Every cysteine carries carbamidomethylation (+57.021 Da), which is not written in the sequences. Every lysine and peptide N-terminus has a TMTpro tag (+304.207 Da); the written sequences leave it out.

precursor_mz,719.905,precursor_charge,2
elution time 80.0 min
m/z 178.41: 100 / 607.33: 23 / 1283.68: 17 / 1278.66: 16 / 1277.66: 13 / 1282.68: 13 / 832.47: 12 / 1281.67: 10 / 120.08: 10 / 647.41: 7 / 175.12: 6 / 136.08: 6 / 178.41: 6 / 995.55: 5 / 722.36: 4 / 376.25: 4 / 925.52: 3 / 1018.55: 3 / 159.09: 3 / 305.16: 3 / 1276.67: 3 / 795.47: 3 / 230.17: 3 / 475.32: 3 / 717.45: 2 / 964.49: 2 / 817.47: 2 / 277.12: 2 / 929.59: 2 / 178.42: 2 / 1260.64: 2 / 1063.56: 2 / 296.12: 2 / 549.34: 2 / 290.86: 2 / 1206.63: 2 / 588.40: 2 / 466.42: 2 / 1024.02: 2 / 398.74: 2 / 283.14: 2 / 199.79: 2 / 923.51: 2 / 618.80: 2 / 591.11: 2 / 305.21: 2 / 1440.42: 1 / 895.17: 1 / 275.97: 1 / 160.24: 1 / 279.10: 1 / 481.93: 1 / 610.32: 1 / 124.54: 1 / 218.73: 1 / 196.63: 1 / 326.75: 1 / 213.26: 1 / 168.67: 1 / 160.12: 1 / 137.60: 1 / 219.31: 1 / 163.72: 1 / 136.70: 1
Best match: AVIEDWVFR (almost certain)
Modified residues: only the fixed ones
Formula: C62[13C]7H104N14[15N]2O17
Calculated monoisotopic mass: 1437.7941 Da
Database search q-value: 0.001
Protein match: MTOR-associated protein MEAK7 (MEAK7, Q6P9B6)
Taxon: Homo sapiens
Observed mass: 1437.795 Da
Order taken from the database: V7-F8
Fragment annotation: 175.12 y1; 607.33 y4; 722.36 y5; 964.49 y7; 1063.56 y8; 376.25 b1; 475.32 b2; 588.40 b3; 717.45 b4; 832.47 b5; 1018.55 b6; 305.16 y2-NH3; 120.08 immonium F; 159.09 immonium W; 305.21 whole tag

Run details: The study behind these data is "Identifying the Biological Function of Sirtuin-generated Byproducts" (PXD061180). Source organism: Homo sapiens. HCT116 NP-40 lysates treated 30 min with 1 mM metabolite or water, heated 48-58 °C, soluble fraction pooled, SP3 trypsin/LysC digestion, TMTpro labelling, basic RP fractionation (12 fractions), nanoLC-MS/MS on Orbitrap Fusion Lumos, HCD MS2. Conditions of this sample: strain: HCT116; material: cell lysate; extract: soluble fraction after 48-58 °C heat gradient; multiplexed treatments: water control, O-acetyl-ADP-ribose, ADP-ribose, nicotinamide, NAD, AMP (1 mM each). For digestion, trypsin was used. Fragmentation: HCD; instrument: Orbitrap Fusion Lumos.